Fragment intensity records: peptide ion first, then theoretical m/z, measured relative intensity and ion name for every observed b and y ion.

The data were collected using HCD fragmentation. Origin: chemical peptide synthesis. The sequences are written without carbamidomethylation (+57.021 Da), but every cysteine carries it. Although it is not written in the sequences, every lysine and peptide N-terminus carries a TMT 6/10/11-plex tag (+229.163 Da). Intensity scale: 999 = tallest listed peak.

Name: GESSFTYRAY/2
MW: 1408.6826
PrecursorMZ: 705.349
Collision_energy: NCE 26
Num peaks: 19
182.0812 90 y1
253.1183 100 y2
287.1917 70 b1
409.2194 50 y3
410.7030 50 y6++
416.2343 250 b2
503.2663 80 b3
572.2827 80 y4
579.2931 999 b8++
590.2983 140 b4
614.8116 420 b9++
673.3304 80 y5
737.3668 290 b5
820.3988 170 y6
838.4144 490 b6
907.4308 70 y7
994.4629 230 y8
1001.4777 140 b7
1123.5055 70 y9

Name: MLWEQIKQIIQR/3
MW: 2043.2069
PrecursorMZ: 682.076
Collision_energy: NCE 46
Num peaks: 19
175.1190 799 y1
303.1775 130 y2
361.2107 999 b1
416.2616 140 y3
474.2948 779 b2
529.3456 140 y4
628.4060 40 y8++
657.4042 140 y5
660.3741 390 b3
692.9273 40 y9++
694.4122 300 b7++
758.4415 160 b8++
785.9670 40 y10++
789.4167 470 b4
917.4752 360 b5
1030.5593 120 b6
1255.8048 40 y8
1384.8474 70 y9
1570.9266 40 y10

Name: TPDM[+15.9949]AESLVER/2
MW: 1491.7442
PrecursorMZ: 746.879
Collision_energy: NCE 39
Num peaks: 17
175.1190 719 y1
304.1616 70 y2
331.2179 999 b1
403.2299 50 y3
516.3140 150 y4
543.2976 380 b3
581.7740 10 y10++
603.3461 310 y5
690.3330 40 b4
732.3887 70 y6
761.3701 30 b5
803.4258 150 y7
890.4127 20 b6
950.4612 20 y8
977.4447 40 b7
1090.5288 20 b8
1162.5409 30 y10

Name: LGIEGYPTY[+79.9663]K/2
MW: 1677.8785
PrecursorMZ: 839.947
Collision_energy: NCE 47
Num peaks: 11
343.2543 579 b1
376.2757 360 y1
400.2757 999 b2
513.3598 360 b3
619.3054 130 y2
642.4024 360 b4
699.4238 350 b5
720.3531 90 y3
817.4058 240 y4
862.4872 90 b6
980.4692 20 y5

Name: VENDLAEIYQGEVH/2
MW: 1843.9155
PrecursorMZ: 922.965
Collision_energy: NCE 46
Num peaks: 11
156.0768 999 y1
255.1452 110 y2
329.2386 190 b1
441.2092 20 y4
458.2812 130 b2
572.3242 60 b3
687.3511 659 b4
800.4351 180 b5
871.4723 160 b6
1000.5148 170 b7
1113.5989 10 b8

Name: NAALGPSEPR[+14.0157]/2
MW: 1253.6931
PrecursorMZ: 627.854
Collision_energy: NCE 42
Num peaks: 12
189.1346 310 y1
286.1874 999 y2
344.2131 330 b1
415.2502 340 b2
486.2874 569 b3
502.2620 10 y4
599.3714 290 b4
656.3929 290 b5
769.4203 60 y7
840.4777 150 b7
911.4945 80 y9
969.5203 110 b8

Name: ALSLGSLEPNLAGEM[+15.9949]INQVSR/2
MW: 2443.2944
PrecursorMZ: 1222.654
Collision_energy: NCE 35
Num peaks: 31
175.1190 120 y1
262.1510 80 y2
301.2073 599 b1
361.2194 50 y3
414.2914 559 b2
489.2780 70 y4
501.3234 689 b3
603.3209 100 y5
614.4075 370 b4
671.4290 320 b5
716.4050 80 y6
758.4610 450 b6
863.4404 30 y7
871.5450 340 b7
1000.5876 999 b8
1049.5044 50 y9
1097.6404 20 b9
1120.5415 50 y10
1211.6833 90 b10
1233.6256 10 y11
1324.7673 80 b11
1347.6686 10 y12
1395.8044 80 b12
1444.7213 160 y13
1452.8259 20 b13
1573.7639 30 y14
1581.8685 50 b14
1686.8479 20 y15
1773.8800 10 y16
1830.9015 30 y17
1943.9855 10 y18

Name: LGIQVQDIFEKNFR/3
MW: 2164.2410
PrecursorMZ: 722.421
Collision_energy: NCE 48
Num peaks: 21
175.1190 430 y1
322.1874 120 y2
343.2543 420 b1
397.2477 60 y4++
400.2757 999 b2
436.2303 70 y3
461.7690 10 y5++
513.3598 609 b3
535.3032 20 y6++
591.8453 70 y7++
641.4184 450 b4
713.3880 10 y9++
740.4868 80 b5
793.4882 60 y4
868.5453 20 b6
922.5308 30 y5
983.5723 100 b7
1069.5992 40 y6
1182.6832 40 y7
1297.7102 20 y8
1425.7688 10 y9

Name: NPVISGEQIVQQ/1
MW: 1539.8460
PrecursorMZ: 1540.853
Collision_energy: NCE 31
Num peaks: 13
275.1350 40 y2
344.2131 749 b1
441.2659 180 b2
540.3343 859 b3
653.4184 999 b4
740.4504 480 b5
797.4719 170 b6
926.5145 589 b7
1054.5730 909 b8
1167.6571 909 b9
1197.6473 60 y11
1266.7255 619 b10
1394.7841 270 b11